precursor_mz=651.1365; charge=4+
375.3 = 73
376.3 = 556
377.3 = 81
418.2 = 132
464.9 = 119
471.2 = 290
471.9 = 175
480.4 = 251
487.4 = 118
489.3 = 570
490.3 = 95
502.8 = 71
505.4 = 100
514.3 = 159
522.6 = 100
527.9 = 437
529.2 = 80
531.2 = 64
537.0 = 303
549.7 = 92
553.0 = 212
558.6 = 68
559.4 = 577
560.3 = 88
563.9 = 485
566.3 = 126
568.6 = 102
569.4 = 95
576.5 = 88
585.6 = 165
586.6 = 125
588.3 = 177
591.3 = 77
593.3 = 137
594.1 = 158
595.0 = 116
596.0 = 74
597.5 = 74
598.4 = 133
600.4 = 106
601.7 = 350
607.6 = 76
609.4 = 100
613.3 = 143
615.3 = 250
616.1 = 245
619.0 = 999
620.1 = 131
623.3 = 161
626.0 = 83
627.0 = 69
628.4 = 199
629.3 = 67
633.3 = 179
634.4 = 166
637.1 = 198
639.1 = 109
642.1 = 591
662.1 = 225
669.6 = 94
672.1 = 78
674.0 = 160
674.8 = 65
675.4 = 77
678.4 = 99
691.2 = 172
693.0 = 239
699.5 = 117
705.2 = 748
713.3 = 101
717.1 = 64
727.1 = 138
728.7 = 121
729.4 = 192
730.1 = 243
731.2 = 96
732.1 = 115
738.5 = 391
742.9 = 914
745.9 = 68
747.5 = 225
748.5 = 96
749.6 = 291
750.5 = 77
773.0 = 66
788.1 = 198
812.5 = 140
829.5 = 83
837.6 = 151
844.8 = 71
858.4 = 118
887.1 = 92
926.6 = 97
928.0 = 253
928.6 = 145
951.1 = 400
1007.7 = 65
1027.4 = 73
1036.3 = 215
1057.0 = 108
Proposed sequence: [TMT6plex]-LNELLTNVEELK[TMT6plex]EEIK[TMT6plex]
Conf.: very high, 99%
Modified residues: a TMT 6/10/11-plex tag on the N-terminus, a TMT 6/10/11-plex tag on K12 and a TMT 6/10/11-plex tag on K16 | Elemental formula: C108[13C]12H204N23[15N]3O36 | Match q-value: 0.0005 | Protein match: Regulator of microtubule dynamics protein 2 (Rmdn2, Q498D5) | Organism: Rattus norvegicus | Observed mass: 2600.517 Da | Order not fixed by the main ion series: L1-L4, T6-N7
Fragment annotation: y1 376.3, y1 iso1 377.3, y2 489.3, y2 iso1 490.3, b8^2 or y10^3 563.9, b9^2 628.4, b10^2 693.0, b4 699.5, y8^2 738.5, y4 747.5, y4 iso1 748.5, b11^2 749.6, y9^2 788.1, b5 812.5, b12^2 928.0, b7 1027.4

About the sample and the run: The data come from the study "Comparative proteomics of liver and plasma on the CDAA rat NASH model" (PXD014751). The sample was taken from Rattus norvegicus. Experimental condition: strain: Han Wistar (RjHan:WI); time: 12 weeks on diet; diet: CDAA and CSAA animals mixed in one TMT plex. The proteins underwent trypsin digestion. Mass spectrometer: Orbitrap Fusion Lumos. Fragmentation method: CID. MS2 resolution: low (0.5 m/z tolerance).